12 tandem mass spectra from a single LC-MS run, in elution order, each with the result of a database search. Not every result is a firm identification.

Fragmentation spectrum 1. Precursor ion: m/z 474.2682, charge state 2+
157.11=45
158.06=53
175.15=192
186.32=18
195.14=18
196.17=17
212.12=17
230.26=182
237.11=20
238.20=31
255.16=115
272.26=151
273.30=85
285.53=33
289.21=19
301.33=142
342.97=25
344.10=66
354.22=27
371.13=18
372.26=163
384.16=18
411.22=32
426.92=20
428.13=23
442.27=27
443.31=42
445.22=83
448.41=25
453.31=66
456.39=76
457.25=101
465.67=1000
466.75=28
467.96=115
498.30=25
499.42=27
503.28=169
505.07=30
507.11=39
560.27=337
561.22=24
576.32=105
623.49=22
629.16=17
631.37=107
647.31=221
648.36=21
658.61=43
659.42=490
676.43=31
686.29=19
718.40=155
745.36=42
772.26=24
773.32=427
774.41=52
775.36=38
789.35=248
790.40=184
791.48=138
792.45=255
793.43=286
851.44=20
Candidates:
- (+229.16)-AAMGVNR (confidence 99%)
Matched peaks: 465.67: precursor-H2O++, 659.42: b5+, 773.32: b6+, 560.27: b4+, 647.31: y6+, 175.15: y1+, 503.28: b3+, 372.26: b2+, 301.33: b1+, 631.37: a5+, 576.32: y5+, 445.22: y4+, 158.06: y1-NH3+, 774.41: b6+ isotope, 157.11: y1-H2O+, 354.22: b2-H2O+, 561.22: b4+ isotope, 428.13: y4-NH3+, 648.36: y6+ isotope, 289.21: y2+

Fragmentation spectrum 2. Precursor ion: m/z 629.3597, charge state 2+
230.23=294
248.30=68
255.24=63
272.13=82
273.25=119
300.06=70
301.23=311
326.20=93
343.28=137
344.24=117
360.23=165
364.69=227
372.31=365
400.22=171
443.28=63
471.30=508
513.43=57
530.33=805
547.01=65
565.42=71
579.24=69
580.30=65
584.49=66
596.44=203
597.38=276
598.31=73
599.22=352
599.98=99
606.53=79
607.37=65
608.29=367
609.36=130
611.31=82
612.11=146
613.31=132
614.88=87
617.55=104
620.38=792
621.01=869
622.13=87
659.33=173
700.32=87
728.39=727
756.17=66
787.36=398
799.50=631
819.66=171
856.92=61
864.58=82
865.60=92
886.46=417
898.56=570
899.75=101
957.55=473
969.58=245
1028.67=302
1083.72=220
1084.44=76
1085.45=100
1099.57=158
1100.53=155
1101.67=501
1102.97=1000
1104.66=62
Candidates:
- (+229.16)-AAVQQ(+0.98)AVANR (confidence 99%)
Matched peaks: 530.33: y5+, 620.38: precursor-H2O++, 728.39: b5+, 799.50: b6+, 898.56: b7+, 471.30: b3+, 957.55: y9+, 886.46: y8+, 787.36: y7+, 372.31: b2+, 301.23: b1+, 969.58: b8+, 1083.72: b9+, 659.33: y6+, 360.23: y3+, 343.28: y3-NH3+, 273.25: a1+, 899.75: b7+ isotope, 272.13: y2-NH3+, 443.28: a3+, 513.43: y5-NH3+

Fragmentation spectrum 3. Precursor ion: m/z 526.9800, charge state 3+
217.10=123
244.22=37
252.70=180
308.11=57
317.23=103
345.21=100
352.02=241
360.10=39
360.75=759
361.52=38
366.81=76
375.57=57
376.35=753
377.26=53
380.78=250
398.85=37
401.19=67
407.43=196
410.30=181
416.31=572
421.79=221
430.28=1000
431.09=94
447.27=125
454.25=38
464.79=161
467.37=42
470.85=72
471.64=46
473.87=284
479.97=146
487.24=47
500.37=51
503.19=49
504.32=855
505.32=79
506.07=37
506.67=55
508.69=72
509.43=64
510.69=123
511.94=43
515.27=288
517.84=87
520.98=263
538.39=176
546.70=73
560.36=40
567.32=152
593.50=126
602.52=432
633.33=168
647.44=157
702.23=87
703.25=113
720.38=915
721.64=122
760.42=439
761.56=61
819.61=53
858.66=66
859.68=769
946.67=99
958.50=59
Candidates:
- (+229.16)-LW(+3.99)NLVSEQK(+229.16) (confidence 85%)
Matched peaks: 430.28: b5++, 720.38: y4+, 504.32: y2+, 360.75: y4++, 376.35: y1+, 760.42: b4+, 602.52: b8++, 473.87: b6++, 520.98: precursor-H2O+++, 380.78: b4++, 410.30: y5++, 252.70: y2++, 538.39: b7++, 633.33: y3+, 464.79: b6-H2O++, 647.44: b3+, 593.50: b8-H2O++, 317.23: y3++, 946.67: b6+, 761.56: b4+ isotope, 377.26: y1+ isotope

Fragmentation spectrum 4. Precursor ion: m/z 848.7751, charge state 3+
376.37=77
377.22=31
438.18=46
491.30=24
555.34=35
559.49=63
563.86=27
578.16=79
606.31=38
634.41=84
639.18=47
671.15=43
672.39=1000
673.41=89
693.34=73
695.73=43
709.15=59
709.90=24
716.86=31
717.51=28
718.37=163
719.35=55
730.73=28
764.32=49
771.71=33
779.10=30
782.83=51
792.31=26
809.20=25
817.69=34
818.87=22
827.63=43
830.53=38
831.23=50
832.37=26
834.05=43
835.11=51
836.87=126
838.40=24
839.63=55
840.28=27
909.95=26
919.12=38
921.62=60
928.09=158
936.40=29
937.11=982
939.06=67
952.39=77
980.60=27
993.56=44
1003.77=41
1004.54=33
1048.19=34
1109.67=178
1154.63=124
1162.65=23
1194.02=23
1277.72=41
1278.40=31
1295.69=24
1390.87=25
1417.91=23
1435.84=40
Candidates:
- (+229.16)-DTLLPPNEPALN(+0.98)STSADSDK(+229.16) (confidence 95%)
Matched peaks: 672.39: b4+, 937.11: y16++, 1109.67: b8+, 718.37: y12++, 928.09: y16-H2O++, 1154.63: y9+, 673.41: b4+ isotope, 634.41: y10++, 376.37: y1+, 952.39: y7+, 693.34: y4+, 559.49: b3+, 782.83: y13++, 764.32: y5+, 993.56: y17++, 1277.72: b10+, 1435.84: y12+, 980.60: b7+, 1390.87: b11+, 491.30: y2+

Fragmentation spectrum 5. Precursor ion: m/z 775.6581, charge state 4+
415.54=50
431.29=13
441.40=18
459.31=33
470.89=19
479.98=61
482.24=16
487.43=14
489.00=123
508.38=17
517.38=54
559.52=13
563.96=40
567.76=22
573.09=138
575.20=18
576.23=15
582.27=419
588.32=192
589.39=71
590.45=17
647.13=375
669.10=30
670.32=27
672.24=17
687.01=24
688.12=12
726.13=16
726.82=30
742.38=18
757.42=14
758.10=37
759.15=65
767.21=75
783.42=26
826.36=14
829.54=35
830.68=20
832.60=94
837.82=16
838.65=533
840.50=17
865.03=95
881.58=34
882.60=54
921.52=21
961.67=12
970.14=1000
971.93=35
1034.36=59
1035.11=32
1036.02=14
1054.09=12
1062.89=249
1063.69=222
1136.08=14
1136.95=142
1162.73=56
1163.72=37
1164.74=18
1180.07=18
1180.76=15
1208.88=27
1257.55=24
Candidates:
- TK(+229.16)EPGSFGEPLYLDVAATIQNAHQQR (confidence 90%)
Matched peaks: 582.27: b9++, 647.13: y17+++, 1062.89: y19++, 588.32: b3+, 573.09: b9-H2O++, 489.00: b7++, 589.39: b3+ isotope, 1034.36: y18++, 1162.73: b9+, 882.60: b14++, 517.38: b8++, 1163.72: b9+ isotope, 829.54: b6+, 881.58: y7+, 459.31: b2+, 669.10: y12++, 687.01: b11++, 830.68: b6+ isotope

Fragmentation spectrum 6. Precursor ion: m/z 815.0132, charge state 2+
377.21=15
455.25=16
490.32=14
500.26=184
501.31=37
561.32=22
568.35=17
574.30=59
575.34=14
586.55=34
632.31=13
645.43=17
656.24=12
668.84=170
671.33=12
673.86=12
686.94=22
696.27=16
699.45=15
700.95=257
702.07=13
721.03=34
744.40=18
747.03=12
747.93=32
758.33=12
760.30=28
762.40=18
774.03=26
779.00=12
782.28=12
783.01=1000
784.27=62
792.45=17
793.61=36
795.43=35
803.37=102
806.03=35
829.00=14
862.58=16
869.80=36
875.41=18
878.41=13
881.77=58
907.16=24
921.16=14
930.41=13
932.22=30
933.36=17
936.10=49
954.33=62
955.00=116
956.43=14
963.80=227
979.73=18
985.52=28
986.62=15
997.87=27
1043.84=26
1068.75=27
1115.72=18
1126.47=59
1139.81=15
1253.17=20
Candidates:
- (+229.16)-M(+15.99)LAAQGLIK(+229.16)PI (confidence 90%)
Matched peaks: 700.95: b9++, 869.80: y6+, 586.55: y3+, 997.87: y7+, 1068.75: y8+, 1043.84: b8+, 561.32: b3+

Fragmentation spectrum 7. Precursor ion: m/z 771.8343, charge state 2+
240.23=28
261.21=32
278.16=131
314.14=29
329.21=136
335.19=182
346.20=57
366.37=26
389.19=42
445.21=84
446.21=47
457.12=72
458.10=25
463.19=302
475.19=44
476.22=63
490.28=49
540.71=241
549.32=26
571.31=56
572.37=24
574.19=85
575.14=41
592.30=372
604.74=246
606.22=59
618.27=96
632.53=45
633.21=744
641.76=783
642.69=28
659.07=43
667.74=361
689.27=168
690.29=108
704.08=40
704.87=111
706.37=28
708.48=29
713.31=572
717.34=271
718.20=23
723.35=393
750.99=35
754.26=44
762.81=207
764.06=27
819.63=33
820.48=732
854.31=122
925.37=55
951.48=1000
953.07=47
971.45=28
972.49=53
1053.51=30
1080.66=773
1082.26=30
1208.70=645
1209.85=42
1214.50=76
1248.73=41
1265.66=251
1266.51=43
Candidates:
- (+229.16)-VC(+57.02)Q(+0.98)AMMEQGC(+57.02)V (confidence 98%)
Matched peaks: 951.48: b6+, 1080.66: b7+, 820.48: b5+, 1208.70: b8+, 723.35: y6+, 592.30: y5+, 463.19: y4+, 1265.66: b9+, 762.81: precursor-H2O++, 335.19: y3+, 689.27: b4+, 329.21: b1+, 278.16: y2+, 854.31: y7+, 618.27: b3+, 574.19: y5-H2O+, 445.21: y4-H2O+, 1214.50: y10+, 925.37: y8+, 1266.51: b9+ isotope, 1209.85: b8+ isotope, 575.14: y5-H2O+ isotope, 706.37: y6-NH3+

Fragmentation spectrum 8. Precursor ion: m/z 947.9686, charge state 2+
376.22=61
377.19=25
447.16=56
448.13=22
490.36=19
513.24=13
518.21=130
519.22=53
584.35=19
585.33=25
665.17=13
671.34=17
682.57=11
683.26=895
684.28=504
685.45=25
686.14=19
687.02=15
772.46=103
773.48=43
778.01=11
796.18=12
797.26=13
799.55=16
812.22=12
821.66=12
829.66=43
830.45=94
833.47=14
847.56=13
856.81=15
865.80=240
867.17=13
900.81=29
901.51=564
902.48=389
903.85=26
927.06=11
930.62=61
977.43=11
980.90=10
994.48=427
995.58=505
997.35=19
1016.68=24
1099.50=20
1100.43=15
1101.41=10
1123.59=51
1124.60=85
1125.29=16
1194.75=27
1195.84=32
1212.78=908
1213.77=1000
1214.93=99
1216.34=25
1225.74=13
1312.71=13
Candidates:
- (+229.16)-PADASTEPTIPYDAAF (confidence 90%)
Matched peaks: 1212.78: b10+, 683.26: y6+, 901.51: b7+, 684.28: y6+ isotope, 994.48: y9+, 902.48: b7+ isotope, 772.46: b6+, 1123.59: y10+, 773.48: b6+ isotope, 1194.75: b10-H2O+, 1099.50: b9+, 1100.43: b9+ isotope

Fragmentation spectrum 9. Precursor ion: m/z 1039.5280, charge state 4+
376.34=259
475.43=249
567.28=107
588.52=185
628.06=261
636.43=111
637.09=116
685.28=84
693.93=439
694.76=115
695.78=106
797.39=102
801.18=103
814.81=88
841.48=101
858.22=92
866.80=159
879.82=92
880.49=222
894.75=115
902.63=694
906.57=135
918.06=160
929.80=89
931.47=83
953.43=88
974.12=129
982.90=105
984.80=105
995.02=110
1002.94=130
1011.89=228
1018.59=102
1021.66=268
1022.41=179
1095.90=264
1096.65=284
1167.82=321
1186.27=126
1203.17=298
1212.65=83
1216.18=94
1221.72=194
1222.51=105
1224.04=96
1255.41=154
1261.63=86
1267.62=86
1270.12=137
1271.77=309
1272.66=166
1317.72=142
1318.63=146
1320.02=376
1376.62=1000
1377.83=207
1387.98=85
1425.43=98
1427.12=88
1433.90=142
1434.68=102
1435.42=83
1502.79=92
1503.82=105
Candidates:
- (+229.16)-ASSDGC(+57.02)VQVQEITQAC(+57.02)NIC(+57.02)GM(+15.99)VIDPNSASNLLVK(+229.16) isolated at M+2 (confidence 70%)
- (+229.16)-ASSDGC(+57.02)VQVQEITQAC(+57.02)N(+0.98)IC(+57.02)GM(+15.99)VIDPNSASNLLVK(+229.16) isolated at M+1 (confidence 15%)
The 1 Da shift has two readings: isotope or deamidation.
Matched peaks (top candidate): 902.63: y6+, 693.93: y11++, 1271.77: y10+, 1095.90: y18++ or b18++, 376.34: y1+, 475.43: y2+, 588.52: y3+, 1272.66: y10+ isotope, 1318.63: b22-H2O++, 906.57: b7+, 636.43: y10++, 1503.82: b12+, 1261.63: b10+

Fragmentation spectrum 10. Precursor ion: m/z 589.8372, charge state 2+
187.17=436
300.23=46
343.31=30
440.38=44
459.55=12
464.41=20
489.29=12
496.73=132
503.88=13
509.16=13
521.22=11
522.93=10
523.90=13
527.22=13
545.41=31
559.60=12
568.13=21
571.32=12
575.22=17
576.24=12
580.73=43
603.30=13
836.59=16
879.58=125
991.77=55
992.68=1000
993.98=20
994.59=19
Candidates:
- (+229.16)-IPYFELPA (confidence 99%)
Matched peaks: 992.68: b6+, 187.17: y2+, 879.58: b5+, 300.23: y3+, 440.38: b2+, 343.31: b1+

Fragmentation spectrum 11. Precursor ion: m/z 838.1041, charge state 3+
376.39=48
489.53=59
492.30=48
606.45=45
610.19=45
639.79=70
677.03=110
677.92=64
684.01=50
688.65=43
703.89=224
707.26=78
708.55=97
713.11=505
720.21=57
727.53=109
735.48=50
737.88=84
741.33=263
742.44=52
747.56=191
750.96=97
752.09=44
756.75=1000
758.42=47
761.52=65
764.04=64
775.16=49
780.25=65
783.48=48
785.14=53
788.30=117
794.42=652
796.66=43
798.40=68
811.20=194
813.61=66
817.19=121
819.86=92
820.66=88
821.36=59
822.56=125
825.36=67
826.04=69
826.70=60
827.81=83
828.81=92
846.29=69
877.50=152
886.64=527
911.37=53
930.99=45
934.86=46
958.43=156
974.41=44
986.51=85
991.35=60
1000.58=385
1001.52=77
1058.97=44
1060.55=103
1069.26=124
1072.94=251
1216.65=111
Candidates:
- (+229.16)-ALELAALFTHTDMQPMHMLL (confidence 98%)
Matched peaks: 756.75: b12++ or b18+++, 794.42: b19+++, 886.64: b14++, 713.11: b17+++, 1000.58: y8+, 741.33: y6+, 877.50: b14-H2O++, 822.56: b13++, 1069.26: b17++, 1216.65: y10+, 727.53: b5+, 1001.52: y8+ isotope, 742.44: y6+ isotope, 376.39: y3+

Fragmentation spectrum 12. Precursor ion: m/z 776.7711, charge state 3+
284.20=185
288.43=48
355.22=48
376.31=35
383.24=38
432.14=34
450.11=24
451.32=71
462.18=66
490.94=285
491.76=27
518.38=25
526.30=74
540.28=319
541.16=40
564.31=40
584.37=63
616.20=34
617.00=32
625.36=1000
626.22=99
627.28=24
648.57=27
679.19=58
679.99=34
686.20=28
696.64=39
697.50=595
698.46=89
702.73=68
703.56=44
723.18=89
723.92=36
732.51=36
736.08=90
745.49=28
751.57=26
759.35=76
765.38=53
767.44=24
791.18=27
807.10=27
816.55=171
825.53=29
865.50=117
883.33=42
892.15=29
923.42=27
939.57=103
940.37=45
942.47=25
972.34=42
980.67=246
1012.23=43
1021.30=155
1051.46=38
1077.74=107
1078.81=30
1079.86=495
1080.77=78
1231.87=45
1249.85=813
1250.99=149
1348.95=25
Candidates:
- (+229.16)-VIAALPEGVPTWWDLYIR (confidence 99%)
Matched peaks: 625.36: y9++, 1249.85: y9+ or a11+, 697.50: b5+, 1079.86: b9+, 540.28: b9++, 490.94: b8++, 980.67: b8+, 816.55: y13++ or b13-H2O++, 1021.30: b16++, 865.50: y6+, 1077.74: b17++, 939.57: b15++, 698.46: b5+ isotope, 1080.77: b9+ isotope, 526.30: y7++, 451.32: y3+, 584.37: b4+, 564.31: y4+, 732.51: b12++, 825.53: b13++

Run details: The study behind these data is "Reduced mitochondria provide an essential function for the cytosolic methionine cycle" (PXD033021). This sample is of Paratrimastix pyriformis origin. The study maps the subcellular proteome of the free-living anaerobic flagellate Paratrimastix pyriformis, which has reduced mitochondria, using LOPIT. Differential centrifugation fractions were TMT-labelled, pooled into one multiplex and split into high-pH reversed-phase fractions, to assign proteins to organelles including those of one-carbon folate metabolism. Differential centrifugation fractions (9 pellets plus cytosol); SP3 trypsin digestion; TMT10plex labelling; pooled and high-pH reversed-phase fractionated into 8 fractions; nanoLC on 50 cm EASY-Spray column, Orbitrap Fusion SPS-MS3. Peptides were produced with trypsin as the protease. Fragment spectra were generated by CID and measured on Orbitrap Fusion. Low-resolution MS/MS; allow 0.5 m/z on fragment masses.